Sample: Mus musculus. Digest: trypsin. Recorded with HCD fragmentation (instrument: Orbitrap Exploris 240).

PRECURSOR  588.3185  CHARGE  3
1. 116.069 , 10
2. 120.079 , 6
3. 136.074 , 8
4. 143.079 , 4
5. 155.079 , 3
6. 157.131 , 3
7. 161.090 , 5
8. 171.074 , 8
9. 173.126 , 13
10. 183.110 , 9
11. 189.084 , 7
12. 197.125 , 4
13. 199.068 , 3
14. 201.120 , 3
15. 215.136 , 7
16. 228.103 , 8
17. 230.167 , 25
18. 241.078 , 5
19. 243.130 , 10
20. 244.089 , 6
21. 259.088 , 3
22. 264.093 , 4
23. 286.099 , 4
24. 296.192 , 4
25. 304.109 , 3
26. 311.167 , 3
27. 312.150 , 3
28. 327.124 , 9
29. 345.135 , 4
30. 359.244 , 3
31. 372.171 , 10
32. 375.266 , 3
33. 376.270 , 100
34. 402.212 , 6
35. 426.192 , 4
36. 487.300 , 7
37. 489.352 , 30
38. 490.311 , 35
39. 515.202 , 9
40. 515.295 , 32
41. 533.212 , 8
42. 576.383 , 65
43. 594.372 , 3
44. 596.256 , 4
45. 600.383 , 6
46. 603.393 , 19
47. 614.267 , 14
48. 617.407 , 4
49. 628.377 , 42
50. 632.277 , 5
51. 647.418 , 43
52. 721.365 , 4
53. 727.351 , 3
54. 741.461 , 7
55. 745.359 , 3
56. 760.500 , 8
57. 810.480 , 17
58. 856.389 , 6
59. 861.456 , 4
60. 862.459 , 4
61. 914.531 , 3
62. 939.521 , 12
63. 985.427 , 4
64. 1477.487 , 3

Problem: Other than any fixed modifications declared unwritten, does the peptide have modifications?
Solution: The answer is yes: a TMT 6/10/11-plex tag on K14.

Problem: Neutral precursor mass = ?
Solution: 1761.934 Da, where the mass equals 3 times (m/z − 1.00728).

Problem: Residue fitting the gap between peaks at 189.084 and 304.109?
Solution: The peaks are 115.025 apart, matching aspartate (D) with residue mass 115.027.

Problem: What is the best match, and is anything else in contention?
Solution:
* STDQTVLEELASIK[+229.1629] [0.99]

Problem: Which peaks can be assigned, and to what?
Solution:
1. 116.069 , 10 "n/a"
2. 120.079 , 6 "n/a"
3. 136.074 , 8 "n/a"
4. 143.079 , 4 "n/a"
5. 155.079 , 3 "n/a"
6. 157.131 , 3 "n/a"
7. 161.090 , 5 "a2+"
8. 171.074 , 8 "b2-H2O+"
9. 173.126 , 13 "internal TV-CO"
10. 183.110 , 9 "internal TV-H2O"
11. 189.084 , 7 "b2+"
12. 197.125 , 4 "n/a"
13. 199.068 , 3 "n/a"
14. 201.120 , 3 "internal TV"
15. 215.136 , 7 "internal LE-CO"
16. 228.103 , 8 "n/a"
17. 230.167 , 25 "tag ion"
18. 241.078 , 5 "internal EE-H2O"
19. 243.130 , 10 "internal LE"
20. 244.089 , 6 "internal DQ"
21. 259.088 , 3 "internal EE"
22. 264.093 , 4 "n/a"
23. 286.099 , 4 "b3-H2O+"
24. 296.192 , 4 "n/a"
25. 304.109 , 3 "b3+"
26. 311.167 , 3 "n/a"
27. 312.150 , 3 "n/a"
28. 327.124 , 9 "internal TDQ-H2O"
29. 345.135 , 4 "internal TDQ"
30. 359.244 , 3 "y1-NH3+"
31. 372.171 , 10 "internal LEE"
32. 375.266 , 3 "n/a"
33. 376.270 , 100 "y1+"
34. 402.212 , 6 "n/a"
35. 426.192 , 4 "n/a"
36. 487.300 , 7 "n/a"
37. 489.352 , 30 "y2+"
38. 490.311 , 35 "n/a"
39. 515.202 , 9 "b5-H2O+"
40. 515.295 , 32 "n/a"
41. 533.212 , 8 "b5+"
42. 576.383 , 65 "y3+"
43. 594.372 , 3 "n/a"
44. 596.256 , 4 "n/a"
45. 600.383 , 6 "n/a"
46. 603.393 , 19 "n/a"
47. 614.267 , 14 "b6-H2O+"
48. 617.407 , 4 "n/a"
49. 628.377 , 42 "n/a"
50. 632.277 , 5 "b6+"
51. 647.418 , 43 "y4+"
52. 721.365 , 4 "n/a"
53. 727.351 , 3 "b7-H2O+"
54. 741.461 , 7 "n/a"
55. 745.359 , 3 "b7+"
56. 760.500 , 8 "y5+"
57. 810.480 , 17 "n/a"
58. 856.389 , 6 "b8-H2O+"
59. 861.456 , 4 "n/a"
60. 862.459 , 4 "n/a"
61. 914.531 , 3 "n/a"
62. 939.521 , 12 "n/a"
63. 985.427 , 4 "b9-H2O+"
64. 1477.487 , 3 "n/a"

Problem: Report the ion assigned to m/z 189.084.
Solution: You are looking at b2+ at m/z 189.084, which corresponds to the first 2 residues (ST), charge 1+.